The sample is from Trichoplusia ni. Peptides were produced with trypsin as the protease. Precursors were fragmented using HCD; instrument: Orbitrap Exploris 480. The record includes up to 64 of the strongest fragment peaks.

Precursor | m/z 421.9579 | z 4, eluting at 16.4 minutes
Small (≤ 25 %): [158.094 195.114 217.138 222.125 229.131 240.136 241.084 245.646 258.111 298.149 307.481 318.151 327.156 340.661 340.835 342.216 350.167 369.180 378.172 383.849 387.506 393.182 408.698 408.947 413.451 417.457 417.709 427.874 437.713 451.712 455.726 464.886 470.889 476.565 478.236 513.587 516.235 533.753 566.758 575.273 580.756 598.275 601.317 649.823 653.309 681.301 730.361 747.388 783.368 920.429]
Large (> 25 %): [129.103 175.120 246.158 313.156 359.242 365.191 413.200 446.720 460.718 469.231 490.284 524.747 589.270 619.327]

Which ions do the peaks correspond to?
y1 = 175.120; y2 = 246.158; y3 = 359.242; y4 = 490.284; y4 2+ = 245.646; y5 = 619.327; y6 = 747.388; y10 2+ = 649.823; y11 3+ = 476.565; b4 = 516.235; b8 2+ = 533.753; b9 2+ = 598.275; y1-NH3 = 158.094; y2-NH3 = 229.131; y3-NH3 = 342.216; y5-H2O = 601.317; y6-NH3 = 730.361; y6-H2O 2+ = 365.191; b2-H2O = 240.136; b3-H2O = 369.180; b6-H2O = 783.368; b7-H2O = 920.429; b7-H2O 2+ = 460.718; b8-H2O 2+ = 524.747; b9-H2O 2+ = 589.270; parent-H2O 4+ = 417.457; internal QE = 258.111; parent-H2O 4+ 13C = 417.709

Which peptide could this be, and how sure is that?
EKEEREHQEMLAR (99%)

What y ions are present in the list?
y1, y2, y3, y4, y5, y6, y10 and y11.

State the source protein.
Eukaryotic translation initiation factor 3 subunit A (LOC113502878, A0A7E5WI27), residues 856 to 868.

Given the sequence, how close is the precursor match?
With a calculated m/z of 421.9572, the error comes to +1.6 ppm.

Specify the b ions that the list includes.
b4, b8 and b9.